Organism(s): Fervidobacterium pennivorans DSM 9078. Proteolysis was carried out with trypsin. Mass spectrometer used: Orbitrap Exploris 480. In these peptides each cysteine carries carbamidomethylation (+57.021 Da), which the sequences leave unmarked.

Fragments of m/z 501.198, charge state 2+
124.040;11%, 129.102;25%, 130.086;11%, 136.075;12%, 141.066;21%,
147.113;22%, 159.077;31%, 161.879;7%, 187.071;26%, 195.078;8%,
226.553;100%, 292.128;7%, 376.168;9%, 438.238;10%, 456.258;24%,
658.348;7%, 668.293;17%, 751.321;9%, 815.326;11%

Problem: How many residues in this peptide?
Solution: The peptide is 8 residues long.

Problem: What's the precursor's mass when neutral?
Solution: Neutral mass = 2 × (m/z − 1.00728) = 1000.381 Da.

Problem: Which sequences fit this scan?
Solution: GEM[+15.9949]DDYQK [0.99]

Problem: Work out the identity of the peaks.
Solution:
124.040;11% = none, 129.102;25% = y1-H2O+, 130.086;11% = y1-NH3+, 136.075;12% = Imm-Y, 141.066;21% = none,
147.113;22% = y1+, 159.077;31% = a2+, 161.879;7% = none, 187.071;26% = b2+, 195.078;8% = none,
226.553;100% = none, 292.128;7% = none, 376.168;9% = none, 438.238;10% = y3+, 456.258;24% = none,
658.348;7% = none, 668.293;17% = y5+, 751.321;9% = none, 815.326;11% = y6+